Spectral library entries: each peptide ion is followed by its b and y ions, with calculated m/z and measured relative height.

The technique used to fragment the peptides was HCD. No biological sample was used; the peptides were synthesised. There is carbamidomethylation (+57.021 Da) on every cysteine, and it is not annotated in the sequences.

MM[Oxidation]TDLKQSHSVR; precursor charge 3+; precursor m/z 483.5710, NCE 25
175.119=0.039 y1
249.643=0.018 y4^2+
274.187=0.013 y2
279.083=0.147 b2
293.159=0.019 y5^2+
357.188=0.045 y6^2+
361.219=0.060 y3
380.131=0.021 b3
421.236=0.039 y7^2+
432.701=0.006 b7^2+
477.778=0.302 y8^2+
495.158=0.057 b4
498.278=0.052 y4
535.291=0.116 y9^2+
544.747=0.020 b9^2+
585.310=0.089 y5
585.815=1.000 y10^2+
608.242=0.013 b5
637.797=0.006 b11^2+
659.333=0.466 y11^2+
713.369=0.075 y6
736.337=0.016 b6
841.464=0.016 y7
951.427=0.007 b8
954.548=0.006 y8

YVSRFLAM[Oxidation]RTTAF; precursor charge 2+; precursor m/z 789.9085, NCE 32
166.086=0.512 y1
237.123=0.613 y2
263.139=1.000 b2
338.171=0.151 y3
350.171=0.144 b3
506.272=0.816 b4
570.803=0.430 b9^2+
595.320=0.504 y5
653.341=0.146 b5
658.843=0.158 y11^2+
707.369=0.518 b12^2+
766.425=0.642 b6
813.392=0.331 y7
837.462=0.598 b7
926.476=0.149 y8
984.497=0.159 b8
1073.545=0.331 y9
1415.746=0.144 y12

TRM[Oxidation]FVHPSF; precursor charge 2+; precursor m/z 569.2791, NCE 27
166.086=0.147 y1
253.118=0.099 y2
350.171=0.879 y3
394.697=0.204 b6^2+
486.740=0.303 b8^2+
487.230=0.222 y4
651.328=0.144 b5
788.387=1.000 b6

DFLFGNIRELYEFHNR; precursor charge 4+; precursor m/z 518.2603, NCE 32
175.119=0.059 y1
213.614=0.060 y3^2+
263.103=0.328 b2
287.148=0.106 y4^2+
289.162=0.057 y2
351.670=0.018 y5^2+
376.187=0.047 b3
426.221=0.133 y3
433.201=0.027 y6^2+
489.743=0.009 y7^2+
497.588=0.011 y11^3+
516.595=0.203 y12^3+
554.265=0.011 y8^2+
565.618=0.598 y13^3+
573.289=0.182 y4
603.313=0.139 y14^3+
603.319=0.139 b10^2+
632.315=0.040 y9^2+
688.857=0.062 y10^2+
702.332=0.129 y5
745.879=0.107 y11^2+
774.389=1.000 y12^2+
847.924=0.491 y13^2+
865.395=0.073 y6
1107.522=0.008 y8

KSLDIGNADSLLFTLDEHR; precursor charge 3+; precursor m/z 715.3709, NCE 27
175.119=0.100 y1
216.134=0.020 b2
312.178=0.131 y2
329.218=0.021 b3
335.169=0.063 y5^2+
385.693=0.147 y6^2+
400.219=0.037 b8^2+
441.220=0.131 y3
444.245=0.084 b4
457.733=0.038 b9^2+
459.227=0.264 y7^2+
501.249=0.164 b10^2+
515.769=0.213 y8^2+
556.247=0.387 y4
557.329=0.067 b5
557.791=0.114 b11^2+
572.311=0.030 y9^2+
614.333=0.104 b12^2+
615.828=0.036 y10^2+
669.331=0.375 y5
673.341=0.035 y11^2+
687.867=0.117 b13^2+
728.394=0.058 b7
738.391=0.044 b14^2+
770.379=0.758 y6
794.392=0.087 y14^2+
799.431=0.062 b8
850.934=0.103 y15^2+
908.447=0.053 y16^2+
914.458=0.093 b9
917.448=1.000 y7
964.989=0.064 y17^2+
985.497=0.042 b18^2+
1001.490=0.350 b10
1008.505=0.093 y18^2+
1030.532=0.303 y8
1114.574=0.524 b11
1143.616=0.032 y9
1227.658=0.227 b12
1230.648=0.040 y10
1374.726=0.034 b13

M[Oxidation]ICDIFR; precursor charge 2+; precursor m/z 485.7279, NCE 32
175.119=0.168 y1
261.127=0.059 b2
322.187=0.184 y2
355.668=0.030 y5^2+
421.157=0.031 b3
435.271=0.246 y3
536.184=0.017 b4
550.298=0.240 y4
710.329=1.000 y5
823.413=0.153 y6

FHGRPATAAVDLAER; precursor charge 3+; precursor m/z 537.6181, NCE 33
175.119=0.154 y1
244.645=0.006 y4^2+
249.632=0.010 b4^2+
285.135=0.249 b2
298.159=0.003 b5^2+
302.158=0.006 y5^2+
304.162=0.021 y2
333.677=0.028 b6^2+
342.156=0.006 b3
351.693=0.012 y6^2+
375.199=0.142 y3
384.201=0.066 b7^2+
387.211=0.003 y7^2+
419.720=0.155 b8^2+
455.238=0.194 b9^2+
473.254=0.004 y9^2+
488.283=0.282 y4
498.257=0.018 b4
504.772=0.025 b10^2+
557.299=0.017 y11^2+
562.286=0.095 b11^2+
603.310=0.410 y5
618.828=0.015 b12^2+
635.349=0.021 y12^2+
654.346=0.009 b13^2+
663.860=1.000 y13^2+
666.347=0.016 b6
702.378=0.161 y6
718.868=0.009 b14^2+
732.389=0.185 y14^2+
767.395=0.017 b7
773.415=0.108 y7
838.432=0.047 b8
844.452=0.053 y8
909.469=0.091 b9
945.500=0.014 y9
1008.537=0.006 b10
1016.537=0.004 y10
1113.590=0.048 y11
1123.564=0.020 b11

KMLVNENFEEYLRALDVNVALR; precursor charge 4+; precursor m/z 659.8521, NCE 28
175.119=0.259 y1
288.203=0.221 y2
359.240=0.415 y3
373.227=0.089 b3
458.309=0.277 y4
472.295=0.199 b4
572.352=0.373 y5
620.380=0.091 y11^2+
671.420=0.114 y6
701.912=0.431 y12^2+
715.381=0.237 b6
755.394=0.090 y19^3+
766.433=1.000 y13^2+
786.447=0.120 y7
829.424=0.335 b7
830.954=0.778 y14^2+
869.435=0.199 b14^2+
904.489=0.285 y15^2+
925.977=0.091 b15^2+
976.492=0.154 b8
983.491=0.347 b16^2+
1033.025=0.107 b17^2+
1090.046=0.185 b18^2+

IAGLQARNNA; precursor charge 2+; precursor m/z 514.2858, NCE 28
185.128=0.653 b2
204.098=0.033 y2
242.150=0.552 b3
318.141=0.019 y3
337.172=0.068 y6^2+
355.234=0.125 b4
355.719=0.003 b7^2+
393.714=0.045 y7^2+
412.741=0.017 b8^2+
422.225=0.077 y8^2+
457.744=0.161 y9^2+
469.762=0.078 b9^2+
474.242=0.154 y4
483.293=0.046 b5
545.279=0.438 y5
554.330=0.014 b6
673.338=0.724 y6
710.431=0.036 b7
786.422=0.099 y7
824.474=0.034 b8
843.443=1.000 y8
914.480=0.419 y9

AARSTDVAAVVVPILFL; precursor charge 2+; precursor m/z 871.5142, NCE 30
279.170=0.178 y2
392.254=0.081 y3
422.220=0.154 b9^2+
471.754=0.469 b10^2+
521.288=0.413 b11^2+
570.822=0.200 b12^2+
602.289=0.055 b6
602.391=0.365 y5
619.349=0.051 b13^2+
701.460=0.074 y6
772.395=0.042 b8
843.432=0.226 b9
942.500=0.306 b10
1041.569=0.397 b11
1140.637=1.000 b12
1350.774=0.146 b14
1463.858=0.114 b15